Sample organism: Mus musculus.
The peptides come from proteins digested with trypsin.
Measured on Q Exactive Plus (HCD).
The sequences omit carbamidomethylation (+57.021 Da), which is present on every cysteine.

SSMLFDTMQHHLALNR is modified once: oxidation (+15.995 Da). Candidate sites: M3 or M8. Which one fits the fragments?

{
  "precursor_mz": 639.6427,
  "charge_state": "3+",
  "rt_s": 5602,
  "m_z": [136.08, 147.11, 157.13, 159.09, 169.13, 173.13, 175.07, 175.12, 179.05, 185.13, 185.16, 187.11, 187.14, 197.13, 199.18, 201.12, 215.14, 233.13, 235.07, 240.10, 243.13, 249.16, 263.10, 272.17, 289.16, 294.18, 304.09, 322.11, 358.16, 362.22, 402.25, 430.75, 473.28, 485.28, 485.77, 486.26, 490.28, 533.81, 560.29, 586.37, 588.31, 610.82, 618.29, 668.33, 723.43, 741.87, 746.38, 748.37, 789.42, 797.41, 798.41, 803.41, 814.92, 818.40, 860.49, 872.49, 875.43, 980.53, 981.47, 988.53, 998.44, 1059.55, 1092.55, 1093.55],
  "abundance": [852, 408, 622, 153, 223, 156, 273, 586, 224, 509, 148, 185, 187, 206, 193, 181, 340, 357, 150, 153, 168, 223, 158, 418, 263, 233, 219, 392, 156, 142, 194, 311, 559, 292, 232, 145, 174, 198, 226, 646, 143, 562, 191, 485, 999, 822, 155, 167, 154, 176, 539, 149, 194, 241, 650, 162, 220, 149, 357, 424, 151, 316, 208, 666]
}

With the modification on M3 there is a fit to y10++ at 610.82, y12++ at 741.87 and y13++ at 798.41; with it on M8 there is not. Modified at M3: SSM(ox)LFDTMQHHLALNR.

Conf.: firm
Marked peaks:
* 157.13 = int(LA-CO)
* 175.07 = b2
* 175.12 = y1
* 185.13 = int(LA)
* 235.07 = int(SM(ox))
* 263.10 = int(FD)
* 289.16 = y2
* 304.09 = b3-H2O
* 322.11 = b3
* 362.22 = y6++
* 402.25 = y3
* 430.75 = y7++
* 473.28 = y4
* 486.26 = y8-NH3++
* 560.29 = y9++
* 586.37 = y5
* 610.82 = y10++
* 668.33 = y11++
* 723.43 = y6
* 741.87 = y12++
* 798.41 = y13++
* 860.49 = y7
* 988.53 = y8